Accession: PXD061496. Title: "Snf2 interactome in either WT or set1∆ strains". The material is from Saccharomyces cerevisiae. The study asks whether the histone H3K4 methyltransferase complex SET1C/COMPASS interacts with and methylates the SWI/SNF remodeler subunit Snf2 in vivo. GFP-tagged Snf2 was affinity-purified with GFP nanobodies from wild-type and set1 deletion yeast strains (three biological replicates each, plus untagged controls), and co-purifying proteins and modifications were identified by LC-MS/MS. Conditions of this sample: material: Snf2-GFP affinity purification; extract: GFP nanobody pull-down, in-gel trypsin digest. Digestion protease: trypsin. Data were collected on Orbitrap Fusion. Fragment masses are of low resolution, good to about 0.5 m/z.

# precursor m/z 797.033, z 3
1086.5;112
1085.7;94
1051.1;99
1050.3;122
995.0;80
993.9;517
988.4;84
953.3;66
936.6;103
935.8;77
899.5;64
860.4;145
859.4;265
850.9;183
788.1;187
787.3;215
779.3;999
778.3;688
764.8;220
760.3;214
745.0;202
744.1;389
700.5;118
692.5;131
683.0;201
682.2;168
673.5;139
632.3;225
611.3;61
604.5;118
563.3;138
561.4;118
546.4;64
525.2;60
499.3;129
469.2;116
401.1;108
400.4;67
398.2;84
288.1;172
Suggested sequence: SEAIDGNGEIKGENIDADNDGPR with an M+3 precursor - 75%; or SEAIDGN(+0.98)GEIKGENIDADNDGPR with an M+2 precursor - 10%; or none of these - 15%
A deamidated peptide is hard to tell from a heavier isotope of the unmodified one.
Source protein: Transcription regulatory protein SNF2 (SNF2, P22082) | Residues: 1395-1417 | Taxon: Saccharomyces cerevisiae | Neutral mass: 2388.077 Da (M+3 peak)
Ions assigned, taking the likeliest candidate:
- 744.1: y7 or b8
- 859.4: y8
- 764.8: b15^2+
- 288.1: b3
- 860.4: y8 M+1
- 673.5: y6
- 1050.3: y20^2+
- 700.5: y20^3+ or y13^2+
- 1086.5: y10
- 401.1: b4
- 1085.7: y21^2+
- 935.8: y18^2+